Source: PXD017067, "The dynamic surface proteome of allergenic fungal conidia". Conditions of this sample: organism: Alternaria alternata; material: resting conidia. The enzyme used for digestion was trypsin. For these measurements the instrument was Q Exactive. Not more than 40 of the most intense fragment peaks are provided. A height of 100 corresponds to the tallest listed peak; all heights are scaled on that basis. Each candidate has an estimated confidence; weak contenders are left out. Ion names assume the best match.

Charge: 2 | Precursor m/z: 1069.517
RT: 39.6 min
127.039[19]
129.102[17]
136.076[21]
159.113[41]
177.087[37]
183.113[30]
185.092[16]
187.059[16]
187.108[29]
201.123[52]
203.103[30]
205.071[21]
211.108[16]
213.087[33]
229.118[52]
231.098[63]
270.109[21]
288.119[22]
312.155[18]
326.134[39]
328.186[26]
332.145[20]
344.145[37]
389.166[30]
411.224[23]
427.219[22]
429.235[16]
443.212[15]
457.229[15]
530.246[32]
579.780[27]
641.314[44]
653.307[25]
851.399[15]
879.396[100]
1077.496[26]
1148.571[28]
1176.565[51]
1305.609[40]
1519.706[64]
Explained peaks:
136.076 Imm-Y
159.113 a2
177.087 y2
183.113 internal-TV-H2O
187.108 b2
201.123 internal-TV
203.103 internal-TE-CO
211.108 internal-VE-H2O
213.087 internal-TE-H2O
229.118 internal-VE
231.098 internal-TE
288.119 y3-H2O
326.134 internal-EVD-H2O
328.186 internal-VEV
332.145 internal-TET
344.145 internal-EVD
389.166 y4-H2O
427.219 internal-PTVE
429.235 internal-TVEV
443.212 internal-VEVD
457.229 internal-EVDI
530.246 b10-H2O++
579.780 b11-H2O++
641.314 internal-PTVEVD
653.307 b12++
851.399 a8
879.396 b8
1077.496 b10
1148.571 a11
1176.565 b11
1305.609 b12
1519.706 b14
Putative peptide: SVYDSRGNPTVEVDIVTETG
Confidence in the match: probable
Modifications: none | Matched intensity: 88% | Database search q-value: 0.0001 | Protein: Enolase (ENO, Q9HDT3) | Position in protein: 10-29